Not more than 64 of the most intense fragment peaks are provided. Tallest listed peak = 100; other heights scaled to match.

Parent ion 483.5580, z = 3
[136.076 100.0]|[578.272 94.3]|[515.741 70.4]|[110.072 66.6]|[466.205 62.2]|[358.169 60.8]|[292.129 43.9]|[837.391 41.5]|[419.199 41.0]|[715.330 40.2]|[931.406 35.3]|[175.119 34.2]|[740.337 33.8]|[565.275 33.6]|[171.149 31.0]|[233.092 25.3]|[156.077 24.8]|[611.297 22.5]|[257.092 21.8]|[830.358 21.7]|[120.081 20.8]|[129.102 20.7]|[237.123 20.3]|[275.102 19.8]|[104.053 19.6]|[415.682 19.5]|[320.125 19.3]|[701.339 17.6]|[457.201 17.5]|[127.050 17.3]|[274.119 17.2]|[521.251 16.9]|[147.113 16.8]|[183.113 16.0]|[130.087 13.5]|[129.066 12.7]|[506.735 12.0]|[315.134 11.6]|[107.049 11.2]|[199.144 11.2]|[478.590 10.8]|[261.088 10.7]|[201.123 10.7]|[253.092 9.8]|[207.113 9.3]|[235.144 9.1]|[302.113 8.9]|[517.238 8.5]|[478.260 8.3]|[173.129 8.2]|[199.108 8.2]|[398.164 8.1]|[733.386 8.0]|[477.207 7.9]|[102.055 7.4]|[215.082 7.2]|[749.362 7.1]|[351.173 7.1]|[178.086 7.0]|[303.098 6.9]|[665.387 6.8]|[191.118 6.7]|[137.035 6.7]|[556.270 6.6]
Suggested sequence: (+42.01)-NYVVTDHGSC(+57.02)VR, probability 99%
Precursor error: +0.5 ppm; Species: Homo sapiens; Measured neutral mass: 1447.652 Da
Peak identities: 136.08 (Imm-Y) | 578.27 (y5) | 515.74 (y9^2) | 110.07 (Imm-H) | 466.21 (y8^2) | 358.17 (y6^2) | 292.13 (a2) | 715.33 (y6) | 931.41 (y8) | 175.12 (y1) | 565.28 (y10^2) | 171.15 (internal-VV-28) | 830.36 (y7) | 415.68 (y7^2) | 320.13 (b2) | 457.20 (y8-18^2) | 521.25 (y4) | 183.11 (internal-VT-18) | 129.07 (a1) | 506.74 (y9-18^2) | 199.14 (internal-VV) | 201.12 (internal-VT) | 253.09 (internal-DH) | 302.11 (b2-18) | 173.13 (internal-VT-28) | 303.10 (b2-17) | 556.27 (y10-18^2)

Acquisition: The sample is from Homo sapiens. Experimental condition: material: cells; genotype: EGFR Y998A; treatment: EGF; extract: EGFR immunoprecipitate; method: AP-MS, Q Exactive. The sample was digested using trypsin. Dissociation method: HCD.